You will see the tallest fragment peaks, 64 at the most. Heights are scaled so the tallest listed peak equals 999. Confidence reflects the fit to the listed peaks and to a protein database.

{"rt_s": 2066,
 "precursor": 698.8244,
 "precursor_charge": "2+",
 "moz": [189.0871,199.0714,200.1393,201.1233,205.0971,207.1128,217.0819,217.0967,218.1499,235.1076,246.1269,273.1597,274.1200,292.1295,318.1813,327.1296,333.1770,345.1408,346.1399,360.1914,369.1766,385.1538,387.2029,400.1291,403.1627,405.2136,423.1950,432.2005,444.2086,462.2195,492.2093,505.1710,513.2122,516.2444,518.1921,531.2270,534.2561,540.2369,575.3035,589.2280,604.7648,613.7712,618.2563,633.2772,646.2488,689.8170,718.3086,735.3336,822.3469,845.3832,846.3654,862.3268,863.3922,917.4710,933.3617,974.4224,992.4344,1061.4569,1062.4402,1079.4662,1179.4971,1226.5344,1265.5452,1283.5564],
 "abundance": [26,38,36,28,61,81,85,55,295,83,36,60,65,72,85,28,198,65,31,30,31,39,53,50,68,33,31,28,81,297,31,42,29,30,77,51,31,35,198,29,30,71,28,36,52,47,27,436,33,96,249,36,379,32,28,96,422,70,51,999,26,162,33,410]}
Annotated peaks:
218.1499: y2 +AK
333.1770: y3 +D
462.2195: y4 +E
575.3035: y5 +I
735.3336: y6 +C(+57.02)
863.3922: y7 +Q
432.2005: y7 2+
992.4344: y8 +E
1079.4662: y9 +S
540.2369: y9 2+
1226.5344: y10 +F
613.7712: y10 2+
1283.5564: y11 +G
318.1813: b3 +LGF
405.2136: b4 +S
534.2561: b5 +E
822.3469: b7 +QC(+57.02)
1179.4971: b10 +IED
200.1393: y2-H2O
201.1233: y2-NH3
444.2086: y4-H2O
718.3086: y6-NH3
845.3832: y7-H2O
846.3654: y7-NH3
423.1950: y7-H2O 2+
974.4224: y8-H2O
1061.4569: y9-H2O
1062.4402: y9-NH3
531.2270: y9-H2O 2+
604.7648: y10-H2O 2+
1265.5452: y11-H2O
633.2772: y11-H2O 2+
387.2029: b4-H2O
516.2444: b5-H2O
689.8170: p-H2O 2+
189.0871: int. SE-CO
199.0714: int. SE-H2O
205.0971: int. GF
207.1128: int. FS-CO
217.0819: int. SE
217.0967: int. FS-H2O
235.1076: int. FS
246.1269: int. C(+57.02)I-CO
274.1200: int. C(+57.02)I
292.1295: int. GFS
327.1296: int. SEQ-H2O
345.1408: int. SEQ
385.1538: int. C(+57.02)IE-H2O
403.1627: int. C(+57.02)IE
492.2093: int. FSEQ
505.1710: int. SEQC(+57.02)
518.1921: int. C(+57.02)IED
Top candidate: LGFSEQC(+57.02)IEDAK
Confidence: very strong, 99%
Modified residues: carbamidomethylation on C7 | Elemental formula: C59H93N15O22S | Precursor error: +0.2 ppm | Cleavages seen: 10 of 11 | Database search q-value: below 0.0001 | From protein: Succinate--CoA ligase [ADP-forming] subunit beta, mitochondrial (CTHT_0005390, G0RY46) | Position in protein: 653-664 | Organism: Chaetomium thermophilum

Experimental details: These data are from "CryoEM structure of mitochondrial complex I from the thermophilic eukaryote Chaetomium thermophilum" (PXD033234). In terms of species, the sample is from Thermochaetoides thermophila. Conditions of this sample: material: purified mitochondrial complex I. The digesting enzyme was trypsin. Fragmentation by HCD; spectra measured on Orbitrap Fusion Lumos.